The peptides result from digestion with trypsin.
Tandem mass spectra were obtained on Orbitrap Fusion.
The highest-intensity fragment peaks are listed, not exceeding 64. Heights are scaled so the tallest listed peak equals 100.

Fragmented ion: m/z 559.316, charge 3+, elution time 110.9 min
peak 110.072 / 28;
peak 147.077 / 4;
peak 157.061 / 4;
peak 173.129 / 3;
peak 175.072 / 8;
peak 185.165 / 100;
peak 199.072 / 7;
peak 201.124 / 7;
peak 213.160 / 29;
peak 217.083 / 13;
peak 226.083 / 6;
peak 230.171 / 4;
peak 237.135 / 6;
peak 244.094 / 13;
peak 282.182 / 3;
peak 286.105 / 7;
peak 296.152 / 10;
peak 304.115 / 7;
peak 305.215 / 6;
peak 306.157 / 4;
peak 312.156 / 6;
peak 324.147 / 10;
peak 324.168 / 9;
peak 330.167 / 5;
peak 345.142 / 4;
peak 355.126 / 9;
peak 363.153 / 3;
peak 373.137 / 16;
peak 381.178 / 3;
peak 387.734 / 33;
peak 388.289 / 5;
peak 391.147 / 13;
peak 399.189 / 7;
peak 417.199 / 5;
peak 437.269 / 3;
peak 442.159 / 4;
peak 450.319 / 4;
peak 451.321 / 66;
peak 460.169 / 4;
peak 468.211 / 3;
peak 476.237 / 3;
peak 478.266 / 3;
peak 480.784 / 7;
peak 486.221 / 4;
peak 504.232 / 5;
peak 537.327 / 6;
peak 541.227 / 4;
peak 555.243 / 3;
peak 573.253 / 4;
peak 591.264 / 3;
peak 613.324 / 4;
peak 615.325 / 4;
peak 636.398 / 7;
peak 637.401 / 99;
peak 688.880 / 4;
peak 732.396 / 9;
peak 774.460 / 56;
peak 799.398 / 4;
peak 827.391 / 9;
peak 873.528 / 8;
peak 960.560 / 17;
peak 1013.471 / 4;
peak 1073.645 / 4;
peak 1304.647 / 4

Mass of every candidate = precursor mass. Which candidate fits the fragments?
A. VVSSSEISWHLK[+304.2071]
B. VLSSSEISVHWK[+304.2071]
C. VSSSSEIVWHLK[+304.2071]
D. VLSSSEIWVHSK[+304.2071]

Candidate B. The b and y ions that match come to 2 for A, 13 for B, 2 for C and 9 for D.

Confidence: secure
Explained peaks: imm H (110.072), int SS-CO (147.077), int SS-H2O (157.061), int LS-CO (173.129), int SS (175.072), a2 (185.165), int SE-H2O (199.072), int LS (201.124), b2 (213.160), int SE (217.083), int VH (237.135), b3-H2O (282.182), int SSE-H2O (286.105), int HW-CO (296.152), int SSE (304.115), cleaved tag (305.215), int SVH-H2O (306.157), int SEI-H2O (312.156), int HW (324.147), int SVH (324.168), int SEI (330.167), y3^2+ (387.734), int SSSE (391.147), int SSEI (417.199), y4^2+ (437.269), y1 (451.321), y5^2+ (480.784), y6^2+ (537.327), y2 (637.401), y9^2+ (688.880), y10^2+ (732.396), y3 (774.460), y4 (873.528), y5 (960.560), y6 (1073.645)